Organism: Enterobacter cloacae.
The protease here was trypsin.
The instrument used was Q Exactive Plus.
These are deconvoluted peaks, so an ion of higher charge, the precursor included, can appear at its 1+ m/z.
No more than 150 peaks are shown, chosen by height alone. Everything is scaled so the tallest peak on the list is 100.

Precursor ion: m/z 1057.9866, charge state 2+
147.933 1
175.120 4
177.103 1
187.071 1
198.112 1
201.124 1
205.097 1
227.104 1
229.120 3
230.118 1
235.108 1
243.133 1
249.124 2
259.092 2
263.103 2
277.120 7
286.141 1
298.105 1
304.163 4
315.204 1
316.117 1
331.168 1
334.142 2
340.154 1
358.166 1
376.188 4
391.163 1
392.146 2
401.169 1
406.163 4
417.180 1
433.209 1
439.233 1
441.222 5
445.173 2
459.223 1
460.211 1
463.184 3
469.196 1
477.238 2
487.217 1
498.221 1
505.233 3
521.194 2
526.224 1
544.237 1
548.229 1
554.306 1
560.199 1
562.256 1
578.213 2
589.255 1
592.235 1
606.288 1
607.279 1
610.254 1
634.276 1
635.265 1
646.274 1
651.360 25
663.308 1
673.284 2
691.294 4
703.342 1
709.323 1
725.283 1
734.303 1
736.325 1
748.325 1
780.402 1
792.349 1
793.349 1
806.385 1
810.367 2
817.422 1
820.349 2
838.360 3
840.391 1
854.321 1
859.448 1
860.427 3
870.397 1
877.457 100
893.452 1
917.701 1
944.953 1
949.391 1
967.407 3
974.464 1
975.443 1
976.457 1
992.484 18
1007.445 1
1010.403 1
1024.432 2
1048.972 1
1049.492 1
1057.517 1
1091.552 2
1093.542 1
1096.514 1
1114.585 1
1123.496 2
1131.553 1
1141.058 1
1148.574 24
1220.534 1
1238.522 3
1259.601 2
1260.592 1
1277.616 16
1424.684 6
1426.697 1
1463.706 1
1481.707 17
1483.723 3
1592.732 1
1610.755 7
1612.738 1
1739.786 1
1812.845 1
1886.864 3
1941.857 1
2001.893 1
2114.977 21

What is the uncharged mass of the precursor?
First m/z − 1.00728, then × 2: 2113.959 Da.

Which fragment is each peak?
- y(1)+ +R, 175.120
- y(2)+ +E, 304.163
- y(3)+ +H, 441.222
- y(4)+ +L, 554.306
- y(5)+ +P, 651.360
- y(6)+ +E, 780.402
- y(7)+ +P, 877.457
- y(8)+ +D, 992.484
- y(9)+ +V, 1091.552
- y(10)+ +G, 1148.574
- y(11)+ +E, 1277.616
- y(12)+ +F, 1424.684
- y(13)+ +G, 1481.707
- y(14)+ +E, 1610.755
- y(15)+ +E, 1739.786
- y(15)++, 870.397
- y(16)+ +F, 1886.864
- y(17)+ +D, 2001.893
- b(2)+ +LD, 229.120
- b(3)+ +F, 376.188
- b(4)+ +E, 505.233
- b(5)+ +E, 634.276
- b(6)+ +G, 691.294
- b(7)+ +F, 838.360
- b(8)+ +E, 967.407
- b(9)+ +G, 1024.432
- b(10)+ +V, 1123.496
- b(11)+ +D, 1238.522
- y(7)-H2O+, 859.448
- y(7)-NH3+, 860.427
- y(8)-H2O+, 974.464
- y(10)-NH3+, 1131.553
- y(11)-H2O+, 1259.601
- y(13)-H2O+, 1463.706
- y(14)-H2O+, 1592.732
- b(4)-H2O+, 487.217
- b(6)-H2O+, 673.284
- b(7)-H2O+, 820.349
- b(8)-H2O+, 949.391
- a(2)+, 201.124
- a(4)+, 477.238
- a(7)+, 810.367
- precursor+, 2114.977
- internal GF-CO, 177.103
- internal EG, 187.071
- internal GF, 205.097
- internal PE, 227.104
- internal DF-CO, 235.108
- internal FE-CO, 249.124
- internal EE, 259.092
- internal DF, 263.103
- internal FE, 277.120
- internal EGV, 286.141
- internal EEG-H2O, 298.105
- internal EEG, 316.117
- internal EGF, 334.142
- internal GFEG, 391.163
- internal DFE, 392.146
- internal EGVD, 401.169
- internal FEE, 406.163
- internal FEGV, 433.209
- internal FEEG, 463.184
- internal DFEE, 521.194
- internal PEPLHE, 703.342

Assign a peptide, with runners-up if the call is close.
LDFEEGFEGVDPEPLHER
Conf.: 0.99

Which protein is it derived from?
Bifunctional protein HldE (hldE, A0A7H8UCX4), residues 119 to 136 (not unique: other genes encoding it, 1).

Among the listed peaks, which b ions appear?
b2, b3, b4, b5, b6, b7, b8, b9, b10 and b11.

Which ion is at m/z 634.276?
m/z 634.276 represents b(5)+, namely the first 5 residues (LDFEE), charge 1+.